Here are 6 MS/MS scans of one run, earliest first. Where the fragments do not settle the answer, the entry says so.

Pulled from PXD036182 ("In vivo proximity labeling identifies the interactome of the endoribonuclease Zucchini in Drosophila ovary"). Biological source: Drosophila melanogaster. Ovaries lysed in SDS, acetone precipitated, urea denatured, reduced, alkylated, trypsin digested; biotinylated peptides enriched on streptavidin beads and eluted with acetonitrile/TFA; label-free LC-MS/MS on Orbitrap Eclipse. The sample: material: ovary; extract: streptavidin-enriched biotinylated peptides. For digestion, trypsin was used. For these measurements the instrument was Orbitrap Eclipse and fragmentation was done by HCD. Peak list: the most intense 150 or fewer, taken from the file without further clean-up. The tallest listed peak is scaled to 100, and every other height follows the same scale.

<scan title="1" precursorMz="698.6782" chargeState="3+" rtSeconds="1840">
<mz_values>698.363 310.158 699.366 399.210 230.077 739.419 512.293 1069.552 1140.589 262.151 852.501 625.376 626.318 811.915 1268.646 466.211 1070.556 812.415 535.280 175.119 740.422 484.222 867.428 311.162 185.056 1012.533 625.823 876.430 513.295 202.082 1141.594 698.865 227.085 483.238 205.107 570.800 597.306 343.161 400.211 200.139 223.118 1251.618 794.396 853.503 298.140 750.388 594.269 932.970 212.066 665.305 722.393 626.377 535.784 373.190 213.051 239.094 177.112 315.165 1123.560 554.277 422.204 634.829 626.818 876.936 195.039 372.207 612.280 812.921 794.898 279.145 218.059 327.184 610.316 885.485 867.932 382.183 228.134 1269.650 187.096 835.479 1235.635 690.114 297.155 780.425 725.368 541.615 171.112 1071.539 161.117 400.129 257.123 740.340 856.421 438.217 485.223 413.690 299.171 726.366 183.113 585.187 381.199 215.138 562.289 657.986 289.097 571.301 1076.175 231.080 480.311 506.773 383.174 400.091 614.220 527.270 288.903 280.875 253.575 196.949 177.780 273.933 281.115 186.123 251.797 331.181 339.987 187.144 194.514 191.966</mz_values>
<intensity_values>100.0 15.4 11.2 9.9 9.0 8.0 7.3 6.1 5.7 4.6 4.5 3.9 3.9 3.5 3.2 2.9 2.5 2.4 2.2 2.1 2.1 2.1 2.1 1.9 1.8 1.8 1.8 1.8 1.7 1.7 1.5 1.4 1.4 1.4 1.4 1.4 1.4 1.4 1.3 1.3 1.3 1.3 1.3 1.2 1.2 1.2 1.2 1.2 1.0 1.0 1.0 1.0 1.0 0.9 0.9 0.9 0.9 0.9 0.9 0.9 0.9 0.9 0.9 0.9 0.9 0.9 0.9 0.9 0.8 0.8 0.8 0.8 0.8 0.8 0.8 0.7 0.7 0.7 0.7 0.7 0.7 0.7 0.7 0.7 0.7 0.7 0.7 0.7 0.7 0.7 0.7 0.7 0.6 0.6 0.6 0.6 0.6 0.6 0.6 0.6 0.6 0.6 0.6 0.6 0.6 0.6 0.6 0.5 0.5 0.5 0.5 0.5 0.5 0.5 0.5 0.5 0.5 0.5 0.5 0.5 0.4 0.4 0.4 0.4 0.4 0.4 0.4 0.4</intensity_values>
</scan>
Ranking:
- DNLEK[Biotin]QAGC[Carbamidomethyl]LNLIHSR (prob. 0.90)
Precursor error: -0.9 ppm | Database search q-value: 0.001 | Taxon: Drosophila melanogaster | Neutral mass: 2093.013 Da | Stretches of unproven order: D1-N2
Peak labels: y1 = 175.119, y2 = 262.151, y3 = 399.210, y4 = 512.293, y5 = 625.376, y6 = 739.419, y7 = 852.501, y8 = 1012.533, y8^2+ = 506.773, y9 = 1069.552, y9^2+ = 535.280, y10 = 1140.589, y10^2+ = 570.800, y11 = 1268.646, y11^2+ = 634.829, y12^2+ = 811.915, y13^2+ = 876.430, y14^2+ = 932.970, b2 = 230.077, b3 = 343.161, b5^2+ = 413.690, y3-H2O = 381.199, y3-NH3 = 382.183, y6-NH3 = 722.393, y7-NH3 = 835.479, y10-NH3 = 1123.560, y10-NH3^2+ = 562.289, y11-NH3 = 1251.618, y11-H2O^2+ = 625.823, y11-NH3^2+ = 626.318, y13-H2O^2+ = 867.428, b2-H2O = 212.066, b2-NH3 = 213.051, a2 = 202.082, a3 = 315.165, int(NL-CO) = 200.139, int(GC[Carbamidomethyl]) = 218.059, int(NL) = 228.134, int(QAG) = 257.123, int(AGC[Carbamidomethyl]) = 289.097, int(EK[Biotin]-H2O) = 466.211, int(K[Biotin]Q) = 483.238, int(EK[Biotin]) = 484.222, int(K[Biotin]QA) = 554.277, int(EK[Biotin]Q-H2O) = 594.269, int(LEK[Biotin]) = 597.306, int(EK[Biotin]Q) = 612.280, int(LEK[Biotin]Q) = 725.368, b2 isotope = 231.080, y3 isotope = 400.211, int(EK[Biotin]) isotope = 485.223, y4 isotope = 513.295, y9^2+ isotope = 535.784, y10^2+ isotope = 571.301, y5 isotope = 626.377, y11-NH3^2+ isotope = 626.818, int(LEK[Biotin]Q) isotope = 726.366, y6 isotope = 740.422, y12^2+ isotope = 812.415, y12^2+ 2nd isotope = 812.921, y7 isotope = 853.503, y13-H2O^2+ isotope = 867.932, y13^2+ isotope = 876.936, y9 isotope = 1070.556, y10 isotope = 1141.594, y11 isotope = 1269.650

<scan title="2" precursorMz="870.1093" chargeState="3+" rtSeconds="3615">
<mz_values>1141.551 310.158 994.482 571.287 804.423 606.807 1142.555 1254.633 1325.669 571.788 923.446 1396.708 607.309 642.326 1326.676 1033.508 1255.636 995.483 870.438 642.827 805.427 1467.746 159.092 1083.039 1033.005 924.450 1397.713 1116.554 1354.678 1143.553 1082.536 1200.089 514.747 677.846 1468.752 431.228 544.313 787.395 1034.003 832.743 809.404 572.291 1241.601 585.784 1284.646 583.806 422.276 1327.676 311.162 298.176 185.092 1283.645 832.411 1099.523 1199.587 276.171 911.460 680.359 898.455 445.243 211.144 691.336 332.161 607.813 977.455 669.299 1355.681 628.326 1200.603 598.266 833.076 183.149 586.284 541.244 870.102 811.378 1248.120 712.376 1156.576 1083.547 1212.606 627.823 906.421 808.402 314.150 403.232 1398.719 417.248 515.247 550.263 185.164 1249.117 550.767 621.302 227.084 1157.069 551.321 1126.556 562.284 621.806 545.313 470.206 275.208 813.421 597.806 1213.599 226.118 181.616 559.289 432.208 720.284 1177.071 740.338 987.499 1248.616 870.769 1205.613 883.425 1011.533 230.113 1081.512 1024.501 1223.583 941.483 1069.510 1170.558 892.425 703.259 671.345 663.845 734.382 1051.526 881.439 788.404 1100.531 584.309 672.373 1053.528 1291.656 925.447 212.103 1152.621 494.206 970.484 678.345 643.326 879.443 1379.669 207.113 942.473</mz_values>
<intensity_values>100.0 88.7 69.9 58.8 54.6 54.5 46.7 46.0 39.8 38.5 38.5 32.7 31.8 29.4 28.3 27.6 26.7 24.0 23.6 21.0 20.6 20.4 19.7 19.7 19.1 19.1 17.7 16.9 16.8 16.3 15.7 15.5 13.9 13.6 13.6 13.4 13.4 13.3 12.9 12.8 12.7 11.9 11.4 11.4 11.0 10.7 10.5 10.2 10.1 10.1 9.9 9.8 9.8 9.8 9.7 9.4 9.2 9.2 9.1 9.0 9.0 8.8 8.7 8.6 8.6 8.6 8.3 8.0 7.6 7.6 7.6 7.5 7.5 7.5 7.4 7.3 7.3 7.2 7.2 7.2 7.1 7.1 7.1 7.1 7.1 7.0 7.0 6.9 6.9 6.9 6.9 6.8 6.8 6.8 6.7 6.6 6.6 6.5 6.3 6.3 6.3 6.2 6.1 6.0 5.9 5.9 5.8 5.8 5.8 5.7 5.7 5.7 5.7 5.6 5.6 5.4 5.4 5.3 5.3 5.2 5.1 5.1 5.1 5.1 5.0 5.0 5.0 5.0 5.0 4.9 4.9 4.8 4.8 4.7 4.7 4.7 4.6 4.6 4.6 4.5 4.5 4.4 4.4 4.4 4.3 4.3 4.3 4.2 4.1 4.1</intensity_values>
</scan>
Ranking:
- IPSFVGADK[Biotin]AAALFANEEEFKK (prob. 0.70)
- anything else (prob. 0.30)
Neutral mass: 2607.306 Da
Peak labels: y2 = 275.208, y3 = 422.276, y4 = 551.321, y5 = 680.359, y6 = 809.404, y7 = 923.446, y8 = 994.482, y10 = 1254.633, y10^2+ = 627.823, y11 = 1325.669, y12 = 1396.708, y14^2+ = 911.460, y17^2+ = 1033.005, y18^2+ = 1082.536, y20^2+ = 1199.587, y21^2+ = 1248.120, y21^3+ = 832.411, b2 = 211.144, b3 = 298.176, b4 = 445.243, b5 = 544.313, b7 = 672.373, b8 = 787.395, b9^2+ = 571.287, b10 = 1212.606, b10^2+ = 606.807, b11 = 1283.645, b11^2+ = 642.326, b12 = 1354.678, b12^2+ = 677.846, b13 = 1467.746, b13^2+ = 734.382, y7-NH3 = 906.421, y8-NH3 = 977.455, y12-NH3 = 1379.669, y17-NH3^2+ = 1024.501, b9-H2O^2+ = 562.284, b10-H2O^2+ = 597.806, a2 = 183.149, a4 = 417.248, precursor^3+ = 870.102, int(PS) = 185.092, int(FK) = 276.171, int(PSF-H2O) = 314.150, int(PSF) = 332.161, int(AALF) = 403.232, int(PSFV) = 431.228, int(DK[Biotin]) = 470.206, int(ADK[Biotin]) = 541.244, int(PSFVGA) = 559.289, int(GADK[Biotin]) = 598.266, b5 isotope = 545.313, b9^2+ isotope = 571.788, b9^2+ 2nd isotope = 572.291, b10^2+ isotope = 607.309, b10^2+ 2nd isotope = 607.813, y10^2+ isotope = 628.326, b11^2+ isotope = 642.827, b11^2+ 2nd isotope = 643.326, b12^2+ isotope = 678.345, b8 isotope = 788.404, y21^3+ isotope = 832.743, y21^3+ 2nd isotope = 833.076, y7 isotope = 924.450, y7 2nd isotope = 925.447, y8 isotope = 995.483, y17^2+ isotope = 1033.508, y17^2+ 2nd isotope = 1034.003, y18^2+ isotope = 1083.039, y18^2+ 2nd isotope = 1083.547, y20^2+ isotope = 1200.089, b10 isotope = 1213.599, y21^2+ isotope = 1248.616, y21^2+ 2nd isotope = 1249.117, y10 isotope = 1255.636, b11 isotope = 1284.646, y11 isotope = 1326.676, y11 2nd isotope = 1327.676, b12 isotope = 1355.681, y12 isotope = 1397.713, y12 2nd isotope = 1398.719, b13 isotope = 1468.752

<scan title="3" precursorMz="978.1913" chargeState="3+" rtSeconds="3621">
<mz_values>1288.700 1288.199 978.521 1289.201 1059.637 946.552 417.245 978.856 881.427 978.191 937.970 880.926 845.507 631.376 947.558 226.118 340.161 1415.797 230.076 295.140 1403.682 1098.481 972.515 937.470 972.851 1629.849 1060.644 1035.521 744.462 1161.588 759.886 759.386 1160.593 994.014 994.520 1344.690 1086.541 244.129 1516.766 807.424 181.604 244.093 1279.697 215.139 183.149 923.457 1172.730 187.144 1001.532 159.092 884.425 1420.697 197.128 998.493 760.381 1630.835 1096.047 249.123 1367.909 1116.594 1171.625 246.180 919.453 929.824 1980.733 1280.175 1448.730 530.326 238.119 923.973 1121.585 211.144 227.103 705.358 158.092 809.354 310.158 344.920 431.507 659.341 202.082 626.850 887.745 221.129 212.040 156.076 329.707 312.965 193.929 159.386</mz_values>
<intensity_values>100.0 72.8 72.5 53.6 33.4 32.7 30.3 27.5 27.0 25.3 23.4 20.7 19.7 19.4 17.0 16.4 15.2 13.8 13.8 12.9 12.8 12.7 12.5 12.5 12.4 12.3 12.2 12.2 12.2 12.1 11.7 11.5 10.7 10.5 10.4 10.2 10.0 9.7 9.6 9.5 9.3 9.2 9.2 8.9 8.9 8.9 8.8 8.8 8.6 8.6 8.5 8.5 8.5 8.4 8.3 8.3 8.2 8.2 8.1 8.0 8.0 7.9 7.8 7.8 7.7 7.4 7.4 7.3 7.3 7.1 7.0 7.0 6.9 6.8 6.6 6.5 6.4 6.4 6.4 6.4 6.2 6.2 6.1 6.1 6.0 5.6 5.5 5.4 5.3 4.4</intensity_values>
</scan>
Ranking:
- [Carbamidomethyl]-GDKPTTIVREFTDNELITTLTIGNVK (prob. 0.20)
- GD[Carbamidomethyl]KPTTIVREFTDNELITTLTIGNVK (prob. 0.05)
- GDK[Carbamidomethyl]PTTIVREFTDNELITTLTIGNVK (prob. 0.05)
- anything else (prob. 0.70)
Neutral mass: 2931.552 Da
Peak labels, taking the likeliest candidate: y2 = 246.180, y4 = 417.245, y5 = 530.326, y6 = 631.376, y7 = 744.462, y8 = 845.507, y9 = 946.552, y10 = 1059.637, y11 = 1172.730, y13 = 1415.797, y23^2+ = 1288.199, b2 = 230.076, b13^2+ = 759.386, b15^2+ = 880.926, b16^2+ = 937.470, b17^2+ = 994.014, y23-NH3^2+ = 1279.697, b3-H2O = 340.161, b18-H2O^2+ = 1035.521, b19-NH3^2+ = 1086.541, a2 = 202.082, precursor-NH3^3+ = 972.515, precursor^3+ = 978.191, int(TI-CO) = 187.144, int(TI-H2O) = 197.128, int(TI) = 215.139, int(FT-CO) = 221.129, int(NE) = 244.093, int(DK) = 244.129, int(FT) = 249.123, b13^2+ isotope = 759.886, b13^2+ 2nd isotope = 760.381, b15^2+ isotope = 881.427, b16^2+ isotope = 937.970, y9 isotope = 947.558, precursor-NH3^3+ isotope = 972.851, precursor^3+ isotope = 978.521, precursor^3+ 2nd isotope = 978.856, b17^2+ isotope = 994.520, y10 isotope = 1060.644, y23^2+ isotope = 1288.700, y23^2+ 2nd isotope = 1289.201

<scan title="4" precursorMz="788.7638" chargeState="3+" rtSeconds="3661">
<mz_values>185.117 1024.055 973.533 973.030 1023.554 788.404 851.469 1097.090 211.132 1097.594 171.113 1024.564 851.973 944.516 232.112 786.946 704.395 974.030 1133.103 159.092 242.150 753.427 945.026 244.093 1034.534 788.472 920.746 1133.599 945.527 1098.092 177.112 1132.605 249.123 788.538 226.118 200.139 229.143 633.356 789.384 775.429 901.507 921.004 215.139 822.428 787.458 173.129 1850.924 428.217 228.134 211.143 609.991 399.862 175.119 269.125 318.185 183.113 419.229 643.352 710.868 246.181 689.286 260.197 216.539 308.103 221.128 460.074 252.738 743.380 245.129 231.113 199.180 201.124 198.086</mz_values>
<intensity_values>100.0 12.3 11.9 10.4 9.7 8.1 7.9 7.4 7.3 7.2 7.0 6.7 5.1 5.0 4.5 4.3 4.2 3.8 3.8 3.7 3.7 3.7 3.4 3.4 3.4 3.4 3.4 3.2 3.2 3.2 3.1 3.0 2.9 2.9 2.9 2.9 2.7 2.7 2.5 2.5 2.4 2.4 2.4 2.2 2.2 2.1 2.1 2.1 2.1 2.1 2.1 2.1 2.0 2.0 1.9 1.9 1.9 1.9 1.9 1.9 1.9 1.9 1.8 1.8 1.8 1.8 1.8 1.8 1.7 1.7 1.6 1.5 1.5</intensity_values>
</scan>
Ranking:
- VAFTGSVEIGRIVMQAAATSNLK picked at isotope +1 (prob. 0.99)
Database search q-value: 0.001 | Neutral mass: 2363.270 Da (M+1 peak) | Stretches of unproven order: S6-V7, I9-V13, M14-Q15, A18-N21, L22-K23
Peak labels: y2 = 260.197, y6 = 633.356, y7 = 704.395, y8 = 775.429, y10 = 1034.534, y15^2+ = 786.946, y16^2+ = 851.469, y18^2+ = 944.516, y19^2+ = 973.030, y20^2+ = 1023.554, y21^2+ = 1097.090, y22^2+ = 1132.605, b2 = 171.113, b3 = 318.185, b4 = 419.229, y16^2+ isotope = 851.973, y18^2+ isotope = 945.026, y18^2+ 2nd isotope = 945.527, y19^2+ isotope = 973.533, y19^2+ 2nd isotope = 974.030, y20^2+ isotope = 1024.055, y20^2+ 2nd isotope = 1024.564, y21^2+ isotope = 1097.594, y21^2+ 2nd isotope = 1098.092, y22^2+ isotope = 1133.103, y22^2+ 2nd isotope = 1133.599

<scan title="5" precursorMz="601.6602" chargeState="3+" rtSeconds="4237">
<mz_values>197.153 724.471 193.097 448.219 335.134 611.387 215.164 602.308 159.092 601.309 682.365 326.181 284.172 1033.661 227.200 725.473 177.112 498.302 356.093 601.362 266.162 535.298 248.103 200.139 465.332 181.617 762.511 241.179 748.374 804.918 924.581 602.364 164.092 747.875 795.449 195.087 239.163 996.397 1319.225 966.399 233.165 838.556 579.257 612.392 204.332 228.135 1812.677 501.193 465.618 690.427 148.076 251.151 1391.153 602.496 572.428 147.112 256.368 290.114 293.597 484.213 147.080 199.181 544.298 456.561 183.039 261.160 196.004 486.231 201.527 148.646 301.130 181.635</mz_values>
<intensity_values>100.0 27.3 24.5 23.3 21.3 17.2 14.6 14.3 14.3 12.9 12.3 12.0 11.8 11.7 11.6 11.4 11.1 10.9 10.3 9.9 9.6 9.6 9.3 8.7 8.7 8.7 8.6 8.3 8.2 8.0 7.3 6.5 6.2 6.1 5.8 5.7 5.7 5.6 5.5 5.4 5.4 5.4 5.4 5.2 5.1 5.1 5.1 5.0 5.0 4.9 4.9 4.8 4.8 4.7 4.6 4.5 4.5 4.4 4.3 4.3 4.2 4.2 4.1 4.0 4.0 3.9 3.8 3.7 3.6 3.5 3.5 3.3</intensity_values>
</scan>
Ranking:
- [Carbamidomethyl]-YNIMWNSILLTLHK (prob. 0.75)
- anything else (prob. 0.25)
Neutral mass: 1801.959 Da
Peak labels: y1 = 147.112, y2 = 284.172, y4 = 498.302, y5 = 611.387, y6 = 724.471, y8 = 924.581, b2 = 335.134, b3 = 448.219, b4 = 579.257, y2-H2O = 266.162, a1 = 193.097, W immonium = 159.092, y5 isotope = 612.392, y6 isotope = 725.473

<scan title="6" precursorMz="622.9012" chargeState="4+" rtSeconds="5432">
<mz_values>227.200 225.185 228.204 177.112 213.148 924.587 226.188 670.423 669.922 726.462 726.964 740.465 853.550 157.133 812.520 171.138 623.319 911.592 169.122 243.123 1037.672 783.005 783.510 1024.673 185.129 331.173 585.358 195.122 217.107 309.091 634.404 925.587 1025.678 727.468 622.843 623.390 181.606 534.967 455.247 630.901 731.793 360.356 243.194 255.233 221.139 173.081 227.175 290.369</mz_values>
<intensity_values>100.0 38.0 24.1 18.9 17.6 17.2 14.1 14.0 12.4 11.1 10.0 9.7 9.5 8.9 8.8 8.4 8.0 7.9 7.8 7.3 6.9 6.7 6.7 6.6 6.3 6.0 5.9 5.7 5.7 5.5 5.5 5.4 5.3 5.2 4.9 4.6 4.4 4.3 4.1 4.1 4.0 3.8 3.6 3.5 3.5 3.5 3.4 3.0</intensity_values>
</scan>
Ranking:
- ALLSKGLGLAIIAGSVLVKVPQ[Deamidated]VLK (prob. 0.85)
- anything else (prob. 0.15)
Precursor error: -0.4 ppm | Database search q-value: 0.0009 | Taxon: Drosophila melanogaster | Neutral mass: 2487.576 Da | Stretches of unproven order: A1-L2, L3-G8, G14-V16, K19-V20, P21-K25
Peak labels: y5 = 585.358, y7 = 812.520, y8 = 911.592, y9 = 1024.673, y12^2+ = 634.404, y13^2+ = 669.922, y14^2+ = 726.462, y15^2+ = 783.005, b2 = 185.129, b8 = 740.465, b9 = 853.550, b10 = 924.587, b11 = 1037.672, b14-H2O^2+ = 630.901, a2 = 157.133, y13^2+ isotope = 670.423, y14^2+ isotope = 726.964, y14^2+ 2nd isotope = 727.468, y15^2+ isotope = 783.510, b10 isotope = 925.587, y9 isotope = 1025.678